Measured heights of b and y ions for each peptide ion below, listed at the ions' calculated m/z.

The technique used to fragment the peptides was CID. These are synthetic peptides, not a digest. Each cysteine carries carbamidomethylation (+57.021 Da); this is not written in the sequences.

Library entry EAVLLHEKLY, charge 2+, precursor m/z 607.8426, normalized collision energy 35
pk 182.081 46 <y1>
pk 201.087 92 <b2>
pk 295.165 215 <y2>
pk 300.155 138 <b3>
pk 345.184 31 <y5 2+>
pk 396.716 31 <b7 2+>
pk 401.727 31 <y6 2+>
pk 413.239 92 <b4>
pk 423.260 123 <y3>
pk 458.269 108 <y7 2+>
pk 460.764 46 <b8 2+>
pk 517.306 999 <b9 2+>
pk 526.324 138 <b5>
pk 543.321 108 <y9 2+>
pk 552.303 246 <y4>
pk 663.382 138 <b6>
pk 689.362 538 <y5>
pk 792.425 138 <b7>
pk 802.446 307 <y6>
pk 915.530 246 <y7>
pk 920.520 353 <b8>
pk 1014.598 61 <y8>
pk 1033.604 108 <b9>

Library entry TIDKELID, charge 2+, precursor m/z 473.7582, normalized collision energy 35
pk 215.139 210 <b2>
pk 247.129 70 <y2>
pk 330.166 20 <b3>
pk 350.697 10 <b6 2+>
pk 407.239 270 <b7 2+>
pk 423.234 20 <y7 2+>
pk 458.261 150 <b4>
pk 587.304 60 <b5>
pk 617.350 40 <y5>
pk 700.388 230 <b6>
pk 732.377 999 <y6>
pk 813.472 330 <b7>

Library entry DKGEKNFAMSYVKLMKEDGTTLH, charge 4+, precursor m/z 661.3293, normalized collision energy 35
pk 244.129 36 <b2>
pk 269.161 36 <y2>
pk 301.151 12 <b3>
pk 370.208 48 <y3>
pk 410.203 24 <b7 2+>
pk 430.193 95 <b4>
pk 445.722 48 <b8 2+>
pk 450.725 36 <y8 2+>
pk 457.915 24 <y12 3+>
pk 471.256 36 <y4>
pk 500.250 12 <b13 3+>
pk 511.242 59 <b9 2+>
pk 512.269 59 <y13 3+>
pk 516.245 59 <y9 2+>
pk 528.278 202 <y5>
pk 537.945 24 <b14 3+>
pk 541.280 143 <y14 3+>
pk 554.758 36 <b10 2+>
pk 558.288 59 <b5>
pk 572.787 83 <y10 2+>
pk 581.625 24 <b15 3+>
pk 584.960 190 <y15 3+>
pk 608.639 59 <y16 3+>
pk 624.323 131 <b16 3+>
pk 636.834 166 <y11 2+>
pk 643.305 262 <y6>
pk 667.338 107 <b17 3+>
pk 672.331 48 <b6>
pk 685.824 48 <b12 2+>
pk 686.369 166 <y12 2+>
pk 695.676 71 <y18 3+>
pk 705.680 178 <b18 3+>
pk 724.687 24 <b19 3+>
pk 738.375 107 <y19 3+>
pk 749.872 83 <b13 2+>
pk 758.370 36 <b20 3+>
pk 767.900 250 <y13 2+>
pk 772.347 166 <y7>
pk 781.389 71 <y20 3+>
pk 792.052 95 <b21 3+>
pk 800.396 999 <y21 3+>
pk 806.414 131 <b14 2+>
pk 811.416 714 <y14 2+>
pk 819.400 71 <b7>
pk 829.747 250 <b22 3+>
pk 843.094 24 <y22 3+>
pk 871.934 274 <b15 2+>
pk 876.937 773 <y15 2+>
pk 890.437 95 <b8>
pk 900.442 83 <y8>
pk 912.455 190 <y16 2+>
pk 935.981 166 <b16 2+>
pk 985.989 36 <y17 2+>
pk 1000.503 24 <b17 2+>
pk 1021.477 59 <b9>
pk 1031.483 59 <y9>
pk 1043.011 83 <y18 2+>
pk 1058.016 48 <b18 2+>
pk 1108.509 36 <b10>
pk 1137.051 12 <b20 2+>
pk 1144.567 48 <y10>
pk 1271.573 12 <b11>
pk 1272.662 24 <y11>
pk 1370.641 12 <b12>
pk 1371.730 12 <y12>

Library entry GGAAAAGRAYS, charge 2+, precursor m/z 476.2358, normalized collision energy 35
pk 186.087 30 <b3>
pk 257.124 100 <b4>
pk 269.113 160 <y2>
pk 328.162 240 <b5>
pk 340.150 20 <y3>
pk 342.183 30 <b9 2+>
pk 383.696 30 <y8 2+>
pk 399.199 400 <b6>
pk 419.214 20 <y9 2+>
pk 423.714 999 <b10 2+>
pk 456.220 30 <b7>
pk 496.251 30 <y4>
pk 553.273 519 <y5>
pk 612.321 70 <b8>
pk 624.310 370 <y6>
pk 683.358 340 <b9>
pk 695.347 200 <y7>
pk 766.384 30 <y8>
pk 846.422 100 <b10>

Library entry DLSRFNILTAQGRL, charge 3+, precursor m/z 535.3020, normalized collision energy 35
pk 173.116 10 <y3 2+>
pk 229.118 90 <b2>
pk 237.145 10 <y4 2+>
pk 272.664 40 <y5 2+>
pk 288.203 579 <y2>
pk 323.188 180 <y6 2+>
pk 345.224 310 <y3>
pk 367.185 30 <b6 2+>
pk 379.730 150 <y7 2+>
pk 423.727 340 <b7 2+>
pk 436.272 20 <y8 2+>
pk 472.251 60 <b4>
pk 473.283 390 <y4>
pk 480.269 999 <b8 2+>
pk 493.293 20 <y9 2+>
pk 544.320 270 <y5>
pk 566.311 110 <b10 2+>
pk 566.827 100 <y10 2+>
pk 619.320 20 <b5>
pk 630.341 280 <b11 2+>
pk 644.878 30 <y11 2+>
pk 645.368 819 <y6>
pk 658.852 20 <b12 2+>
pk 688.394 170 <y12 2+>
pk 733.363 110 <b6>
pk 736.902 300 <b13 2+>
pk 744.936 10 <y13 2+>
pk 758.452 100 <y7>
pk 846.447 360 <b7>
pk 959.531 130 <b8>
pk 1060.579 20 <b9>

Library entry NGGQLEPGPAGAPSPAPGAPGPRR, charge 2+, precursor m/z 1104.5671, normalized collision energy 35
pk 582.347 30 <y5>
pk 644.349 10 <y14 2+>
pk 728.394 30 <y16 2+>
pk 756.905 20 <y17 2+>
pk 805.432 999 <y18 2+>
pk 807.458 50 <y8>
pk 869.953 20 <y19 2+>
pk 926.495 30 <y20 2+>
pk 975.548 30 <y10>
pk 1019.035 90 <y22 2+>
pk 1047.546 30 <y23 2+>
pk 1049.501 30 <b12>
pk 1159.633 40 <y12>
pk 1230.670 10 <y13>
pk 1287.692 20 <y14>
pk 1455.781 10 <y16>
pk 1609.856 20 <y18>

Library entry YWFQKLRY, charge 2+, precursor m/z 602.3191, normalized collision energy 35
pk 182.081 50 <y1>
pk 338.182 150 <y2>
pk 350.150 460 <b2>
pk 377.190 20 <b5 2+>
pk 427.748 290 <y6 2+>
pk 451.266 260 <y3>
pk 497.218 90 <b3>
pk 511.782 809 <b7 2+>
pk 520.787 759 <y7 2+>
pk 579.361 460 <y4>
pk 625.277 40 <b4>
pk 707.420 350 <y5>
pk 753.372 30 <b5>
pk 854.488 999 <y6>
pk 866.456 80 <b6>
pk 1022.557 50 <b7>
pk 1040.568 30 <y7>

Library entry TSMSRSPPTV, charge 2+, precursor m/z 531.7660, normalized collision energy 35
pk 189.087 100 <b2>
pk 219.134 30 <y2>
pk 316.187 190 <y3>
pk 320.127 20 <b3>
pk 372.206 10 <y7 2+>
pk 374.176 50 <b7 2+>
pk 407.159 70 <b4>
pk 413.239 919 <y4>
pk 422.703 270 <b8 2+>
pk 437.726 549 <y8 2+>
pk 473.227 999 <b9 2+>
pk 481.242 130 <y9 2+>
pk 500.271 729 <y5>
pk 563.261 599 <b5>
pk 650.293 859 <b6>
pk 656.373 100 <y6>
pk 743.405 410 <y7>
pk 747.345 80 <b7>
pk 844.398 20 <b8>
pk 874.445 390 <y8>
pk 945.446 90 <b9>
pk 961.477 20 <y9>